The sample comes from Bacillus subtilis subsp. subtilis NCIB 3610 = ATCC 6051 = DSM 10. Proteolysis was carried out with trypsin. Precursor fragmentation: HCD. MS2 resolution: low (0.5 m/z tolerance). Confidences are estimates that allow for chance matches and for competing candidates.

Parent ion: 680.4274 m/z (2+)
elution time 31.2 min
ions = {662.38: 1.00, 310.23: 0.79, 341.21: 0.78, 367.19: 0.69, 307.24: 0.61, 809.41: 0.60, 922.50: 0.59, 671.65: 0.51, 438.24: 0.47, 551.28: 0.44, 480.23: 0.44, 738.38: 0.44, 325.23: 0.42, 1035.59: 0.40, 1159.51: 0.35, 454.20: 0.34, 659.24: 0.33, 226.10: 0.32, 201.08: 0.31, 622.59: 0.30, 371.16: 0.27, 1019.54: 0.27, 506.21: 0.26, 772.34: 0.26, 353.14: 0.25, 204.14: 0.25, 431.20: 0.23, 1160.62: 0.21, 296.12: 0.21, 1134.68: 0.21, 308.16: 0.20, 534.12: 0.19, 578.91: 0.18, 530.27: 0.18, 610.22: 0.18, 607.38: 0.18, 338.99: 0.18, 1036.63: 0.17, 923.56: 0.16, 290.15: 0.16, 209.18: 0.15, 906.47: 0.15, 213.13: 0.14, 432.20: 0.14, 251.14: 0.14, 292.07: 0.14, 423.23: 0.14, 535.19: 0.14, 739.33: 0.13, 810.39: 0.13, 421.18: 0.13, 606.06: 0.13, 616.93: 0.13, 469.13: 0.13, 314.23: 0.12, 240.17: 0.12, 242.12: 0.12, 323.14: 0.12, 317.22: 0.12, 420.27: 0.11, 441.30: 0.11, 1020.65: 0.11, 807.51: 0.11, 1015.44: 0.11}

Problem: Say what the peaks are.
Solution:
y2: 204.14
y3: 341.21
y4: 454.20
y6: 610.22
y8: 738.38
y9: 809.41
y10: 922.50
y11: 1035.59
y12: 1134.68
b2: 226.10
b3: 325.23
b4: 438.24
b5: 551.28
b9: 807.51
b10: 906.47
b11: 1019.54
y3-H2O: 323.14
b2-NH3: 209.18
b3-H2O: 307.24
b4-H2O: 420.27
b4-NH3: 421.18
b7-NH3: 662.38
precursor-H2O²⁺: 671.65
y8 M+1: 739.33
y9 M+1: 810.39
y10 M+1: 923.56
b11 M+1: 1020.65
y11 M+1: 1036.63

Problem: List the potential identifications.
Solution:
#1 KPVILAGAGVLHGK [secure]

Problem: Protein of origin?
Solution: Acetolactate synthase large subunit (ilvB, P37251), residues 219 to 232.

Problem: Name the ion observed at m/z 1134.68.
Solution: m/z 1134.68 is labelled y12, which refers to the last 12 residues (VILAGAGVLHGK), charge 1+.

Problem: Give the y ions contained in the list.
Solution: y2, y3, y4, y6, y8, y9, y10, y11 and y12.

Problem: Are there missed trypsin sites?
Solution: Count: 0.